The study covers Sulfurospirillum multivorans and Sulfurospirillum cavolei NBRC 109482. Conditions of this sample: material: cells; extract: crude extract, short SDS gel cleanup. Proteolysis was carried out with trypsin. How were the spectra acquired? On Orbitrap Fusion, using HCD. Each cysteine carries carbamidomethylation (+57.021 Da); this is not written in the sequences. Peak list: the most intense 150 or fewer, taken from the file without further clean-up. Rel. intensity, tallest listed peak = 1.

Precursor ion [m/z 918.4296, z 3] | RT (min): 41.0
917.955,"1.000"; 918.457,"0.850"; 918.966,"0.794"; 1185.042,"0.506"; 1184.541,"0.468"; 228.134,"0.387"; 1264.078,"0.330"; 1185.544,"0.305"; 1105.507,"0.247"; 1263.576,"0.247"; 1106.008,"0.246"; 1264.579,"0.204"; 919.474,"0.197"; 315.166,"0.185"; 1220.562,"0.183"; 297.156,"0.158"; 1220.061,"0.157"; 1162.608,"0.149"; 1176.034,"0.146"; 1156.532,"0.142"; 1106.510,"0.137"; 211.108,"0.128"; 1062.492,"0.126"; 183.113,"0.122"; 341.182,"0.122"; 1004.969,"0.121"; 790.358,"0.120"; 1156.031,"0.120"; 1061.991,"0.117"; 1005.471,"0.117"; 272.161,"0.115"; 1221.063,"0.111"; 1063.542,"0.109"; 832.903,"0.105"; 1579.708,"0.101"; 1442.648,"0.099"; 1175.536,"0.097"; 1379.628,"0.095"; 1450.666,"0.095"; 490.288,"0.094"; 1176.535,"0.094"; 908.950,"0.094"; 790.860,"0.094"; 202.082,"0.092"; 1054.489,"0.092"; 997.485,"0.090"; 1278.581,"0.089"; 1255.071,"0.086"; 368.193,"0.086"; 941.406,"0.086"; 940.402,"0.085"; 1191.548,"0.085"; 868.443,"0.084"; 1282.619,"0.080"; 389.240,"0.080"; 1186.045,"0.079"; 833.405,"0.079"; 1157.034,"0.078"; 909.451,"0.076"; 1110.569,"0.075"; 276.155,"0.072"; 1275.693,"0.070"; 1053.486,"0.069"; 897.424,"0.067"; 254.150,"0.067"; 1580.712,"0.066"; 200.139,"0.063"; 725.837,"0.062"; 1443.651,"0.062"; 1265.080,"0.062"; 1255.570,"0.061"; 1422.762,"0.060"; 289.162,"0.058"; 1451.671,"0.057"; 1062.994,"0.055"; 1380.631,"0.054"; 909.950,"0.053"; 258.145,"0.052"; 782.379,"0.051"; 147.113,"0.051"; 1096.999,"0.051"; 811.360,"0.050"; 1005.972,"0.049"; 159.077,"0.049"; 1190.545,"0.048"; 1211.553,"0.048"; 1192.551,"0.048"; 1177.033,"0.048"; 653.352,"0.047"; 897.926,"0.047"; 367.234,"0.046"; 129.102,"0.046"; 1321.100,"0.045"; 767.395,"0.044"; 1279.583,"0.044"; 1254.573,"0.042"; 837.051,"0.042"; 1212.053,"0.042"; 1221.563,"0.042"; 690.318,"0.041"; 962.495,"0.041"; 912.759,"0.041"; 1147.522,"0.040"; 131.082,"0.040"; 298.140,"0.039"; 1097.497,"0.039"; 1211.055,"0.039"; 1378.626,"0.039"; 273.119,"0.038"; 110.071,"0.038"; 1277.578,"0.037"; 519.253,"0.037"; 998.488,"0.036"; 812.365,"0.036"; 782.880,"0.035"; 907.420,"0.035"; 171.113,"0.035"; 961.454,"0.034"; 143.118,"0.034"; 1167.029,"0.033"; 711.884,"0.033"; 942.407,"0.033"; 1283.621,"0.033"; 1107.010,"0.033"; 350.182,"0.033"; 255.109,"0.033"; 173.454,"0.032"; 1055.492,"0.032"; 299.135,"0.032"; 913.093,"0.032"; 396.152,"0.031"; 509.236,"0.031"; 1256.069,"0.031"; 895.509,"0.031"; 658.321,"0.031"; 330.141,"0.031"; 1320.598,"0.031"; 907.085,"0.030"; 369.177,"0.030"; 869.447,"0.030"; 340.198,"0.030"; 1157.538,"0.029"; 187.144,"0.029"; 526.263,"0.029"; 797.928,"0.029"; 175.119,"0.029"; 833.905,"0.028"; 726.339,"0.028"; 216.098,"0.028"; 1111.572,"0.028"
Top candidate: LNSAGTSNSQTIHCGDIETNYTLEK (confident)
Molecular formula: C113H181N33O45S
Theoretical neutral mass: 2752.2610 Da
Backbone bonds with an ion: 22 of 24
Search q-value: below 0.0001
Neutral mass: 2752.267 Da
Order taken from the database: T11-I12, G15-D16
Fragment ions: imm H at 110.071; y1-H2O at 129.102; internal SA-CO at 131.082; y1 at 147.113; internal SA at 159.077; a2 at 200.139; internal NS at 202.082; b2-NH3 at 211.108; internal SQ at 216.098; b2 at 228.134; internal NSA-H2O at 255.109; y2-H2O at 258.145; internal NSA at 273.119; y2 at 276.155; b3-H2O at 297.156; b3-NH3 at 298.140; b3 at 315.166; internal NSQ at 330.141; b4-H2O at 368.193; b4-NH3 at 369.177; y3 at 389.240; y4 at 490.288; b6-H2O at 526.263; y5 at 653.352; y6 at 767.395; y13++ at 790.358; y13++ iso1 at 790.860; y7 at 868.443; y7 iso1 at 869.447; y15++ at 897.424; y15++ iso1 at 897.926; precursor-NH3+++ at 912.759; precursor-NH3+++ iso1 at 913.093; y16++ at 961.454; y8 at 997.485; y8 iso1 at 998.488; y17++ at 1004.969; y17++ iso1 at 1005.471; y17++ iso2 at 1005.972; y18-NH3++ at 1053.486; y18++ at 1061.991; y18++ iso1 at 1062.492; y18++ iso2 at 1062.994; y19-NH3++ at 1096.999; y19-NH3++ iso1 at 1097.497; y19++ at 1105.507; y19++ iso1 at 1106.008; y19++ iso2 at 1106.510; y19++ iso3 at 1107.010; y9 at 1110.569; y9 iso1 at 1111.572; y20-NH3++ at 1147.522; y20++ at 1156.031; y20++ iso1 at 1156.532; y20++ iso2 at 1157.034; y20++ iso3 at 1157.538; y21-H2O++ at 1175.536; y21-H2O++ iso1 at 1176.034; y21-H2O++ iso2 at 1176.535; y21-H2O++ iso3 at 1177.033; y21++ at 1184.541; y21++ iso1 at 1185.042; y21++ iso2 at 1185.544; y21++ iso3 at 1186.045; y22-H2O++ at 1211.055; y22-H2O++ iso1 at 1211.553; y22-H2O++ iso2 at 1212.053; y22++ at 1220.061; y22++ iso1 at 1220.562; y22++ iso2 at 1221.063; y22++ iso3 at 1221.563; y23-H2O++ at 1254.573; y23-NH3++ at 1255.071; y23-NH3++ iso1 at 1255.570; y23-NH3++ iso2 at 1256.069; y23++ at 1263.576; y23++ iso1 at 1264.078; y23++ iso2 at 1264.579; y23++ iso3 at 1265.080; y11 at 1282.619; y11 iso1 at 1283.621; y24++ at 1320.598; y24++ iso1 at 1321.100; y12 at 1442.648; y12 iso1 at 1443.651; y13 at 1579.708; y13 iso1 at 1580.712
Apparently also in the isolation window: GITIATSHIEYETENR/2 at m/z 917.45, with b2 at 171.113; y1 at 175.119; b3 at 272.161; y2 at 289.162; y4 at 519.253; y6 at 811.360; y7 at 940.402; y9 at 1190.545; y10 at 1277.578; y11 at 1378.626